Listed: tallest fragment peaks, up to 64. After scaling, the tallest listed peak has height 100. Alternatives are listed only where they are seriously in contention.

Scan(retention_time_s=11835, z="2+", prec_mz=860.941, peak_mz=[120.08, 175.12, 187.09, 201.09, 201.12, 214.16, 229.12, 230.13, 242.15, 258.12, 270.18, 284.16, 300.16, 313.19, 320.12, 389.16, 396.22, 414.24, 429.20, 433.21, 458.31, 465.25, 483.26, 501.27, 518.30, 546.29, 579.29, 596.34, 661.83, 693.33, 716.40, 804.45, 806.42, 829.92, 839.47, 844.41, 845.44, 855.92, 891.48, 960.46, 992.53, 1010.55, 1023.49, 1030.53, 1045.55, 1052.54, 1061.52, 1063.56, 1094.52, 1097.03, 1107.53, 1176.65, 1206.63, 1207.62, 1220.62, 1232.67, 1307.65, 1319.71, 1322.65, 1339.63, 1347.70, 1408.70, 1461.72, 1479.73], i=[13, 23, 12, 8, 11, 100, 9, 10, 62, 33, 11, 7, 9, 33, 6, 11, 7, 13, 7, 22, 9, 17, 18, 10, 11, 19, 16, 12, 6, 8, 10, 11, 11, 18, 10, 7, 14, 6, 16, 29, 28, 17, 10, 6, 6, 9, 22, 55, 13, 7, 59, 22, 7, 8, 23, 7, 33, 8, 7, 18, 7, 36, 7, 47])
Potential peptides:
1. (+57.02)-ALATSLFDEEEALVR (0.65)
Measured neutral mass: 1719.867 Da
Explained peaks:
imm F 120.08
y1 175.12
int(EA) 201.09
int(SL) 201.12
a2 214.16
b2 242.15
b3 313.19
b4-H2O 396.22
b4 414.24
y4 458.31
b5-H2O 483.26
b6-H2O 596.34
y6 716.40
y7 845.44
y8 960.46
y9 1107.53
y10 1220.62
y11 1307.65
y12 1408.70
y13-H2O 1461.72
y13 1479.73

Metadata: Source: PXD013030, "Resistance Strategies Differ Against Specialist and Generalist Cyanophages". Sample conditions: organism: Synechococcus; treatment: cyanophage infection. The protease used was trypsin. Precursors were fragmented using HCD; instrument: Q Exactive.